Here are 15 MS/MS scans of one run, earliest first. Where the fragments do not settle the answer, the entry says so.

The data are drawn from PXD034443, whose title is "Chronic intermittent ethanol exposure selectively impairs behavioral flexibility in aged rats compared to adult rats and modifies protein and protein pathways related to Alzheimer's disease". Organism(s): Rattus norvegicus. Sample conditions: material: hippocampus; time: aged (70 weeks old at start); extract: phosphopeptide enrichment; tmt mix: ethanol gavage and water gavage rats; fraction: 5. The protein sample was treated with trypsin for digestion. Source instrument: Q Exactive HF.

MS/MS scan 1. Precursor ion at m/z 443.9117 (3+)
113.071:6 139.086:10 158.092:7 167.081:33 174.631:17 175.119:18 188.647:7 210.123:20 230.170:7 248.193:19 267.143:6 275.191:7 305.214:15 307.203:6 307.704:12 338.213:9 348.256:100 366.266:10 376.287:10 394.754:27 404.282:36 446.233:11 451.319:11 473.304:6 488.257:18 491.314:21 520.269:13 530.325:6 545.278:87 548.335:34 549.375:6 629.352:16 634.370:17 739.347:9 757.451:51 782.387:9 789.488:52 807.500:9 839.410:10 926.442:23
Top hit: (tmtpro)-VSGAS(-h2o)PGGQQR
Confidence: 0.85
Modifications: a TMTpro tag on the N-terminus and dehydration on S5
From protein: Synapsin-1 (Syn1, P09951)
Residues whose order the peaks leave open: A4-P6, G8-Q10
Annotated peaks: {"158.092": "y1-17", "175.119": "y1", "305.214": "whole tag", "376.287": "a1", "404.282": "b1", "473.304": "b2-18", "488.257": "y4", "491.314": "b2", "530.325": "b3-18", "545.278": "y5", "548.335": "b3", "782.387": "y8", "839.410": "y9", "926.442": "y10"}

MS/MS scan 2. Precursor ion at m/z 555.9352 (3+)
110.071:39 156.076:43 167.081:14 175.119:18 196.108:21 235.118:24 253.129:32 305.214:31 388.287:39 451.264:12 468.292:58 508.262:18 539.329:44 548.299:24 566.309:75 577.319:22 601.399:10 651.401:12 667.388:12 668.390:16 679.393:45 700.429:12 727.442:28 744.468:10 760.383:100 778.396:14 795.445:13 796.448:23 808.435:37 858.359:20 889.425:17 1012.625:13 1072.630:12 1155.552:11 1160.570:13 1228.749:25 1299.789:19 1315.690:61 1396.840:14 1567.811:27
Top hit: (tmtpro)-SSSLEPQRGS(ph)PH
Confidence: 0.90
Modifications: a TMTpro tag on the N-terminus and phosphorylation on S10
From protein: Transmembrane and coiled-coil domain family 2 (Tmcc2, D3ZE26)
Termini: one end was not made by the enzyme
Residues whose order the peaks leave open: S1-S3, P6-S10
Annotated peaks: {"110.071": "Imm-H", "156.076": "y1", "235.118": "y2-18", "253.129": "y2", "305.214": "whole tag", "548.299": "b3-18", "566.309": "b3", "651.401": "a4", "679.393": "b4", "760.383": "y7-98", "808.435": "b5", "858.359": "y7", "889.425": "y8-98", "1315.690": "b10-98"}

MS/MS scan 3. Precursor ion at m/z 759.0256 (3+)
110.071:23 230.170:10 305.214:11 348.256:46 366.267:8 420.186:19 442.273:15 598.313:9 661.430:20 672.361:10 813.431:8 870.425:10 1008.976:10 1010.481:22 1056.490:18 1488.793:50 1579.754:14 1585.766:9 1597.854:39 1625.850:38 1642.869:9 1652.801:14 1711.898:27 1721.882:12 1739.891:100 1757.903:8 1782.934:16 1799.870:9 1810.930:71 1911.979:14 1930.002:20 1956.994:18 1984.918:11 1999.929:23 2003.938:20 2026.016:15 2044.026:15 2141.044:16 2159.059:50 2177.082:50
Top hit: (tmtpro)-HTEES(ph)GEK(tmtpro)HNAFSN
Confidence: 0.40
Annotated peaks: {"110.071": "Imm-H", "305.214": "whole tag", "420.186": "y4-18", "442.273": "b1", "672.361": "b3", "813.431": "b9-98^2", "870.425": "b5-98", "1056.490": "b7-98", "1488.793": "b8-98", "1625.850": "b9-98", "1739.891": "b10-98", "1810.930": "b11-98"}

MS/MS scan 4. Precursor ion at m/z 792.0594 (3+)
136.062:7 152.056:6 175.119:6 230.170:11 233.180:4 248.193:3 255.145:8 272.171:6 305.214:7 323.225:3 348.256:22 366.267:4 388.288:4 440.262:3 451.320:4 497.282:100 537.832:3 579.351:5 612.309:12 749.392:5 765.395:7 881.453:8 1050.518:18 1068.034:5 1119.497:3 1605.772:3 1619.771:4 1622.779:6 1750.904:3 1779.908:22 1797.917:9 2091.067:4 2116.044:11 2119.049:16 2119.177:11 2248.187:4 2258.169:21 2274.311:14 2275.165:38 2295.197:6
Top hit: (tmtpro)-GGSGGNS(ph)SNDK(tmtpro)LN(deam)GPAPR
Confidence: 0.80
Annotated peaks: {"175.119": "y1", "255.145": "y2-17", "272.171": "y2", "305.214": "whole tag", "440.262": "y4", "497.282": "y5", "579.351": "y8^2", "612.309": "y6", "1119.497": "b10-98", "1622.779": "y12-18", "1779.908": "b13-98"}

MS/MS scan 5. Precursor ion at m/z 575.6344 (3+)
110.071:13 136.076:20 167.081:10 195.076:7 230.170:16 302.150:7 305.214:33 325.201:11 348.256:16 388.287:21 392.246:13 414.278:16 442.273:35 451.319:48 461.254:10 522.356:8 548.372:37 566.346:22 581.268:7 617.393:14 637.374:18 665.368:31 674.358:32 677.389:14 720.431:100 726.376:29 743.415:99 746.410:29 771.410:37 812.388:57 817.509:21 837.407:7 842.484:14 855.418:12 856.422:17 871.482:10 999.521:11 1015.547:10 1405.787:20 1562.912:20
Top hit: (tmtpro)-HYS(-h2o)PVEC(cam)DK(tmtpro)
Confidence: 0.80
Annotated peaks: {"110.071": "Imm-H", "136.076": "Imm-Y", "305.214": "whole tag", "414.278": "a1", "442.273": "b1", "451.319": "y1", "566.346": "y2", "674.358": "b3", "726.376": "y3", "743.415": "a4", "771.410": "b4", "837.407": "y4-18", "855.418": "y4", "999.521": "b6"}

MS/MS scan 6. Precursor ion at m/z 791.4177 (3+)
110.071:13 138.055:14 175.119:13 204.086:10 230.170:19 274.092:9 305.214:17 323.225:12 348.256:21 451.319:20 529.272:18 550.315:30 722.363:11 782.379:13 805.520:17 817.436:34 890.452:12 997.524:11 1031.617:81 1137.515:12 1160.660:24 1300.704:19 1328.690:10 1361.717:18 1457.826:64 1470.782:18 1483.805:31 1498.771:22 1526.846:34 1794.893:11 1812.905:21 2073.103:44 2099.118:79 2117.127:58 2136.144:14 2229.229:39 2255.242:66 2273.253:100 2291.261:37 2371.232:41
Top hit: (tmtpro)-TGSPTS(ph)PTVEPEK(tmtpro)PTR
Confidence: 0.85
Modifications: a TMTpro tag on the N-terminus, phosphorylation on S6 and a TMTpro tag on K13
From protein: (E3-independent) E2 ubiquitin-conjugating enzyme (Ube2o, A0A8I6A0W6)
Termini: one end was not made by the enzyme
Residues whose order the peaks leave open: T1-S3, P4-S6, P7-V9, P11-E12, K13-T15
Annotated peaks: {"175.119": "y1", "305.214": "whole tag", "550.315": "b3", "805.520": "y4", "817.436": "b6-98", "1031.617": "y6", "1160.660": "y7", "1457.826": "y10", "1526.846": "y11-98"}

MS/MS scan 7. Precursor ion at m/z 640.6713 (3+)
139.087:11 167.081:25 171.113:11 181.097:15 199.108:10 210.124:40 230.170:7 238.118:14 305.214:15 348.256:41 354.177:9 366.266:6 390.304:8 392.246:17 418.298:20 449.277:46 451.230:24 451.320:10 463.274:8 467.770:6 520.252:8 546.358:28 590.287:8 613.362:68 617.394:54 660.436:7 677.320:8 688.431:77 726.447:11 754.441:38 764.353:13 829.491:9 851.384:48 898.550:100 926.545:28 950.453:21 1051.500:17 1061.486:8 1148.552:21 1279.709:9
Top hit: (tmtpro)-SS(-h2o)TPLPTVSSSAENTR
Confidence: 0.50
Runners-up: (tmtpro)-SST(-h2o)PLPTVSSSAENTR (0.35)
The fragments leave the site open.
From protein: Lamina-associated polypeptide 2, isoform beta (Tmpo, Q62733)
Annotated peaks (top candidate): {"305.214": "whole tag", "392.246": "b1", "590.287": "y5", "677.320": "y6", "754.441": "b5-18", "764.353": "y7", "851.384": "y8", "950.453": "y9", "1051.500": "y10", "1148.552": "y11"}

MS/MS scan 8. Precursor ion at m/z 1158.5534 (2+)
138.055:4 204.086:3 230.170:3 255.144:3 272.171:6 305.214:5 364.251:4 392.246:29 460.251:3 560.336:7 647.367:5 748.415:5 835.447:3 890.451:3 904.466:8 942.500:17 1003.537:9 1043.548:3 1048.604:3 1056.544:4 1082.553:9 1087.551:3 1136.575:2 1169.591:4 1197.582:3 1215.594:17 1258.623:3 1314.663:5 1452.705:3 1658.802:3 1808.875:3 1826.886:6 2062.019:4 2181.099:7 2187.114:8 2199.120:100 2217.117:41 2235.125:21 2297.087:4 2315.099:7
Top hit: (tmtpro)-SPASTSSVN(deam)GT(ph)PGSQLSTPR
Confidence: 0.90
Modifications: a TMTpro tag on the N-terminus, deamidation on N9 and phosphorylation on T11
From protein: Serine/threonine-protein kinase DCLK1 (Dclk1, A0A8I5ZWQ8)
Residues whose order the peaks leave open: P2-A3, S7-N9, G10-T11, P12-L16, S17-T18, P19-R20
Annotated peaks: {"255.144": "y2-17", "272.171": "y2", "305.214": "whole tag", "364.251": "a1", "392.246": "b1", "460.251": "y4", "560.336": "b3", "647.367": "b4", "748.415": "b5", "835.447": "b6", "904.466": "b7-18", "942.500": "y9", "1003.537": "b8-18", "1082.553": "y11-98", "1136.575": "b9", "1197.582": "y12-98", "1658.802": "y17-98", "1826.886": "y19-98"}

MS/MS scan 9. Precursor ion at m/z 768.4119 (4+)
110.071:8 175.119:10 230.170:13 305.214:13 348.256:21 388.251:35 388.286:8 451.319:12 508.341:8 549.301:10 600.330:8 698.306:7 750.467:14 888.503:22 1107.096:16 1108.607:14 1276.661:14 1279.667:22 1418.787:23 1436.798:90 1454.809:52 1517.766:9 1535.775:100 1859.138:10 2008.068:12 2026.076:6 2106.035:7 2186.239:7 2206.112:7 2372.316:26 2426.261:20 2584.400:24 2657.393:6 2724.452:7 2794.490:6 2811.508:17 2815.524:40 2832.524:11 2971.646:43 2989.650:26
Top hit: (tmtpro)-T(ph)PN(deam)GPNMDK(tmtpro)K(tmtpro)EDLEGK(tmtpro)
Confidence: 0.70
Annotated peaks: {"305.214": "whole tag", "451.319": "y1", "508.341": "y2", "600.330": "b3-98", "698.306": "b3", "750.467": "y4", "1859.138": "y8"}

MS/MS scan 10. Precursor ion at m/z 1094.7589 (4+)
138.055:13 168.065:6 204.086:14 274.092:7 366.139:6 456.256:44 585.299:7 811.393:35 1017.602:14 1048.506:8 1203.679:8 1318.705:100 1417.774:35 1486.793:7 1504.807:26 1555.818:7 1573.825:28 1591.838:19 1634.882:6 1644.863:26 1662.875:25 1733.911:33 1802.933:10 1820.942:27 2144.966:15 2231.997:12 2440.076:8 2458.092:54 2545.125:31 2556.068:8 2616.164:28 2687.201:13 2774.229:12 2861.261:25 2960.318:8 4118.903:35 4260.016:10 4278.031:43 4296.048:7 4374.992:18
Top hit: (tmtpro)-RVVETQWDVSSAASPESPQEC(cam)ARPEEPAS(ph)PEEPPSR
Confidence: 0.90
Modifications: a TMTpro tag on the N-terminus, carbamidomethylation on C21 and phosphorylation on S29
From protein: Kelch repeat and BTB domain containing 11 (Kbtbd11, D4A5J1)
Termini: one end was not made by the enzyme
Residues whose order the peaks leave open: R1-Q6, P15-S29, P30-E31, P33-R36
Annotated peaks: {"456.256": "y4", "585.299": "y5", "811.393": "y7", "1017.602": "b6", "1048.506": "y10-98", "1203.679": "b7", "1318.705": "b8", "1417.774": "b9", "1486.793": "b10-18", "1504.807": "b10", "1573.825": "b11-18", "1591.838": "b11", "1634.882": "a12", "1644.863": "b12-18", "1662.875": "b12", "1733.911": "b13", "1802.933": "b14-18", "1820.942": "b14", "2144.966": "y19-98", "2231.997": "y20-98", "2458.092": "y22-98", "2545.125": "y23-98", "2556.068": "y22", "2616.164": "y24-98", "2687.201": "y25-98", "2774.229": "y26-98", "2861.261": "y27-98", "2960.318": "y28-98"}

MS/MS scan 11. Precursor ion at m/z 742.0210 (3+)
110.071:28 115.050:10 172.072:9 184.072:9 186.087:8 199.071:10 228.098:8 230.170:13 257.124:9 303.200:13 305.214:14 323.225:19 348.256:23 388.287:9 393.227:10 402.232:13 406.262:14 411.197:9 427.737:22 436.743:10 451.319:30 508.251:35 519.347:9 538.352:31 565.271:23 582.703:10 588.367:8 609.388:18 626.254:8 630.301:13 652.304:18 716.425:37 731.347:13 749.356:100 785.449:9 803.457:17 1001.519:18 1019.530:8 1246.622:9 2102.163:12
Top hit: (tmtpro)-TLS(ph)QSSESGTLPSGPPGHT
Confidence: 0.70
Runners-up: (tmtpro)-TLSQS(ph)SESGTLPSGPPGHT (0.25)
The fragments leave the site open.
From protein: Protein NDRG2 (Ndrg2, Q8VBU2)
Annotated peaks (top candidate): {"110.071": "Imm-H", "257.124": "y2", "305.214": "whole tag", "406.262": "b1", "411.197": "y4", "508.251": "y5", "519.347": "b2", "565.271": "y6", "588.367": "b3-98", "652.304": "y7", "716.425": "b4-98", "731.347": "y8-18", "749.356": "y8", "803.457": "b5-98", "1019.530": "b7-98"}

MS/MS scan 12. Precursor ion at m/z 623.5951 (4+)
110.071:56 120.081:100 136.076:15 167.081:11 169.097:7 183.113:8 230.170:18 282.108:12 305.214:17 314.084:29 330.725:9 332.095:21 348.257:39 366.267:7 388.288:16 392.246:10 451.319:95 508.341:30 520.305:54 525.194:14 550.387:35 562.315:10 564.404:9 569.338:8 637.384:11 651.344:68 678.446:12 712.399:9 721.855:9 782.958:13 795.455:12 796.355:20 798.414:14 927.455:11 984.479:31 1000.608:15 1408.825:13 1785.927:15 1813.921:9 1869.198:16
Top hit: (tmtpro)-SQMFEGVATVHGS(-h2o)PVQVK(tmtpro)
Confidence: 0.85
Modifications: a TMTpro tag on the N-terminus, dehydration on S13 and a TMTpro tag on K18
From protein: LIM and calponin homology domains 1 (Limch1, A0A8I5XVC5)
Residues whose order the peaks leave open: A8-V10, G12-V15
Annotated peaks: {"110.071": "Imm-H", "120.081": "Imm-F", "167.081": "int. S(-h2o)P", "305.214": "whole tag", "392.246": "b1", "451.319": "y1", "520.305": "b2", "550.387": "y2", "569.338": "y8^2", "651.344": "b3", "678.446": "y3", "782.958": "y13^2", "798.414": "b4", "927.455": "b5", "984.479": "b6", "1000.608": "y7", "1408.825": "y11", "1785.927": "a15", "1813.921": "b15"}

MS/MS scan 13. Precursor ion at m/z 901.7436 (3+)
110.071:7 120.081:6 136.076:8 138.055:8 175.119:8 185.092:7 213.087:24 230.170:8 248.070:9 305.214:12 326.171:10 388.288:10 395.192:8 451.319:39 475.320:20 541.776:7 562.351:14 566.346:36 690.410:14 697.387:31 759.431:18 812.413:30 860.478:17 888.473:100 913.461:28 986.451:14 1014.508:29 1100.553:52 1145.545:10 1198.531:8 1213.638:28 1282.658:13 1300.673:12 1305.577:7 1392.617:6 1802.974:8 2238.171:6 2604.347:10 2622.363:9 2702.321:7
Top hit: (tmtpro)-GISQS(ph)EPDLSC(cam)MTTN(deam)MDK(tmtpro)
Confidence: 0.90
Modifications: a TMTpro tag on the N-terminus, phosphorylation on S5, carbamidomethylation on C11, deamidation on N15 and a TMTpro tag on K18
From protein: Voltage-dependent R-type calcium channel subunit alpha-1E (Cacna1e, Q07652)
Residues whose order the peaks leave open: G1-I2, S5-E6, P7-D8
Annotated peaks: {"185.092": "int. PD-28", "213.087": "int. PD", "248.070": "int. SC(cam)", "305.214": "whole tag", "326.171": "int. PDL", "451.319": "y1", "475.320": "b2", "562.351": "b3", "566.346": "y2", "690.410": "b4", "697.387": "y3", "759.431": "b5-98", "812.413": "y4", "888.473": "b6-98", "913.461": "y5", "986.451": "b6", "1014.508": "y6", "1100.553": "b8-98", "1145.545": "y7", "1198.531": "b8", "1213.638": "b9-98", "1300.673": "b10-98", "1305.577": "y8", "1392.617": "y9"}

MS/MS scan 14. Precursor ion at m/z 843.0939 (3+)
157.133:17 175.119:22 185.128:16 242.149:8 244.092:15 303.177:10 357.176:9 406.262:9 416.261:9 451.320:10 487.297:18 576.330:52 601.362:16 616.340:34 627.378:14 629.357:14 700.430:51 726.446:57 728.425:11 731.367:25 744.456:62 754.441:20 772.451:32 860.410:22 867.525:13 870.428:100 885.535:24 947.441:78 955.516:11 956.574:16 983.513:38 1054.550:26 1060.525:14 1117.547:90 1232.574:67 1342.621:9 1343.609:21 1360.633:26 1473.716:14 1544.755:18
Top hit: (tmtpro)-TTS(ph)PVIALQN(deam)GLSEDEALQR
Confidence: 0.90
Modifications: a TMTpro tag on the N-terminus, phosphorylation on S3 and deamidation on N10
From protein: AN1-type zinc finger protein 2B (Zfand2b, Q4KLG9)
Residues whose order the peaks leave open: T2-V5
Annotated peaks: {"157.133": "int. IA-28", "175.119": "y1", "185.128": "int. IA", "242.149": "int. LQ", "244.092": "int. QN(deam)", "303.177": "y2", "357.176": "int. LQN(deam)", "406.262": "b1", "416.261": "y3", "487.297": "y4", "576.330": "b3-98", "616.340": "y5", "731.367": "y6", "772.451": "b5-98", "860.410": "y7", "870.428": "b5", "885.535": "b6-98", "947.441": "y8", "955.516": "a6", "956.574": "b7-98", "983.513": "b6", "1054.550": "b7", "1060.525": "y9", "1117.547": "y10", "1232.574": "y11", "1342.621": "y12-18", "1343.609": "y12-17", "1360.633": "y12", "1473.716": "y13", "1544.755": "y14"}

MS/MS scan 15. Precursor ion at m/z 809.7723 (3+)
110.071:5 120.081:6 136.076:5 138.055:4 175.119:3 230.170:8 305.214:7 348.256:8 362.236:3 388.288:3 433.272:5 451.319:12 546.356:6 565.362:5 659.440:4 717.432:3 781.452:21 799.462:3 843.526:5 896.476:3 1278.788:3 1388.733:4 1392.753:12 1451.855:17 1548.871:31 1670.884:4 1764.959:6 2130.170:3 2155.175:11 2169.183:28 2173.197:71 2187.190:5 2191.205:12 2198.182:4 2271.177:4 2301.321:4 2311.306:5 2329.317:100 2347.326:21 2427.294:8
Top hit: (tmtpro)-GAILTTMLATRN(deam)FS(ph)GGK(tmtpro)
Confidence: 0.90
Modifications: a TMTpro tag on the N-terminus, deamidation on N12, phosphorylation on S14 and a TMTpro tag on K17
From protein: Calcium/calmodulin-dependent protein kinase type II subunit alpha (Camk2a, P11275)
Residues whose order the peaks leave open: T5-R11, F13-S14
Annotated peaks: {"120.081": "Imm-F", "305.214": "whole tag", "362.236": "b1", "433.272": "b2", "451.319": "y1", "546.356": "b3", "565.362": "y3", "659.440": "b4", "717.432": "b11^2", "781.452": "y5-98", "843.526": "b6-18", "896.476": "y6-98", "1548.871": "b12", "1670.884": "y13-98", "1764.959": "b14-98", "2427.294": "p"}